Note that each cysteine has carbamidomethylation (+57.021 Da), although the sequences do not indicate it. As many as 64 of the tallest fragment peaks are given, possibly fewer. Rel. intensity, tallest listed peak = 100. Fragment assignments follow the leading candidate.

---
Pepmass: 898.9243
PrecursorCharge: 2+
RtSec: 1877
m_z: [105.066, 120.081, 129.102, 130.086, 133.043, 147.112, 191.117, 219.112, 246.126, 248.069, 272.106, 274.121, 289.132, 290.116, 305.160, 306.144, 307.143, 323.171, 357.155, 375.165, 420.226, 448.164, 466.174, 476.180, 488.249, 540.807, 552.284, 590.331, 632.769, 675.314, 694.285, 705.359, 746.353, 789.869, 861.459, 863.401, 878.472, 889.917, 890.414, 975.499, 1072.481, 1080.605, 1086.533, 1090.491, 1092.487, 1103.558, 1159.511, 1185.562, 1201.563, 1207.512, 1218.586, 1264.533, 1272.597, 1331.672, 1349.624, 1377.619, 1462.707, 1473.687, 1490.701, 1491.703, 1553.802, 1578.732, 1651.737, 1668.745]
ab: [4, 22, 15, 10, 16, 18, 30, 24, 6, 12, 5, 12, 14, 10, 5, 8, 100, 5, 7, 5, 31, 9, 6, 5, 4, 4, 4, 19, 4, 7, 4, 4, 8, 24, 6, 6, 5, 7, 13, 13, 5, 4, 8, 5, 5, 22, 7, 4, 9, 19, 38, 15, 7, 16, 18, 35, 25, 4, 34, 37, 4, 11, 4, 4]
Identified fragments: y1 +K (147.112), y2 +C (307.143), y3 +I (420.226), y5 +GI (590.331), y6 +D (705.359), y7 +R (861.459), y8 +N (975.499), y8^2+ (488.249), y9 +Q (1103.558), y9^2+ (552.284), y10 +D (1218.586), y11 +I (1331.672), y12 +C (1491.703), y12^2+ (746.353), y13 +S (1578.732), y13^2+ (789.869), y14^2+ +F (863.401), b2 +AF (219.112), b3 +S (306.144), b4 +C (466.174), b6 +ID (694.285), b9 +QNR (1092.487), b10 +D (1207.512), b11 +G (1264.533), b11^2+ (632.769), b12 +I (1377.619), b13 +I (1490.701), y1-18 (129.102), y1-17 (130.086), y2-18 (289.132), y2-17 (290.116), y9-17 (1086.533), y10-17 (1201.563), b4-18 (448.164), b13-17 (1473.687), a2 (191.117), a12 (1349.624), a13 (1462.707), precursor-18^2+ (889.917), precursor-17^2+ (890.414), internal CI-28 (246.126), internal SC (248.069), internal CI (274.121), internal SCID (476.180), imm F (120.081), imm C(cam) (133.043)
Peptide matches:
- AFSCIDQNRDGIICK (99%)
PTMs: only the fixed ones; Chemical formula: C74H121N23O25S2; Monoisotopic mass: 1795.8345 Da; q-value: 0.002; Protein match: Myosin regulatory light chain 2, atrial isoform (MYL7, Q01449); Neutral mass: 1795.834 Da; Cleavage: one end was not made by the enzyme; Residues the ladder does not order: none

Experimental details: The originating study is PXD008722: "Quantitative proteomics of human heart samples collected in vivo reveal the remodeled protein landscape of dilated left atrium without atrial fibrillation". organism=Homo sapiens. Experimental condition: material: right atrium biopsy; clinical group: mitral valve regurgitation; fraction: 12. Enzyme used for proteolysis: trypsin. Acquisition: HCD on Q Exactive.